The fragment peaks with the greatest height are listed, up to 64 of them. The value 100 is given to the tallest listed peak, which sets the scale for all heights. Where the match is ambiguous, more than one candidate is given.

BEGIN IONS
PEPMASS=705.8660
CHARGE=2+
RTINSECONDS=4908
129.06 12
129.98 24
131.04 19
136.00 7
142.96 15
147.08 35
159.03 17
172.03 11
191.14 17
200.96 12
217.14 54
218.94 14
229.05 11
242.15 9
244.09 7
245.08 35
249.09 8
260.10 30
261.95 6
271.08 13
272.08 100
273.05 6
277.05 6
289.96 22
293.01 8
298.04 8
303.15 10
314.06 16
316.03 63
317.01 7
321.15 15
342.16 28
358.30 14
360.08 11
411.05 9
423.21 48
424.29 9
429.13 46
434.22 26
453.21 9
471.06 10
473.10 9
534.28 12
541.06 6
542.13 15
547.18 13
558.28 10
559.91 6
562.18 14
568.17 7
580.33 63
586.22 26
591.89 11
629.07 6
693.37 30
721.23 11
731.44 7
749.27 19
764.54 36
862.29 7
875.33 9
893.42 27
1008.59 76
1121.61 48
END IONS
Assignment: ASMLDEVIEYLK
Chance of being right: 0.99
Molecular formula: C63H103N13O21S | Precursor error: +4.4 ppm | Matched intensity: 41% | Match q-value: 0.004 | Neutral mass: 1409.717 Da
Matched peaks:
y1 147.08
y2 260.10
y3 423.21
y6 764.54
y7 893.42
y8 1008.59
y9 1121.61
b2 159.03
b3 289.96
y1-H2O 129.06
y1-NH3 129.98
y2-H2O 242.15
y4-H2O 534.28
b3-H2O 272.08
b6-H2O 629.07
a3 261.95
imm Y 136.00
y3 isotope 424.29

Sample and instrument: The sample is from Arabidopsis thaliana. The study asks how the O-glycosyltransferases SECRET AGENT (O-GlcNAc) and SPINDLY (O-fucose) modify the transcription factor SPATULA during Arabidopsis style development. SPT–sYFP was immunoprecipitated from young inflorescences of a complementation line and of sec-5 and spy-3 mutant backgrounds, gel-separated, and the SPT band analysed for glycosylated N-terminal peptides; in vitro glycosylation assays were also analysed. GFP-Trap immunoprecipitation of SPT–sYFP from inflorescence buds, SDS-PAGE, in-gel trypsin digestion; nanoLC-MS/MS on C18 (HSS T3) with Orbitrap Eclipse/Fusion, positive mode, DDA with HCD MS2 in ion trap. Sample conditions: material: inflorescence. Peptides were generated by digestion with trypsin. The peptide ions were fragmented by HCD. Fragment m/z values are accurate only to about 0.5.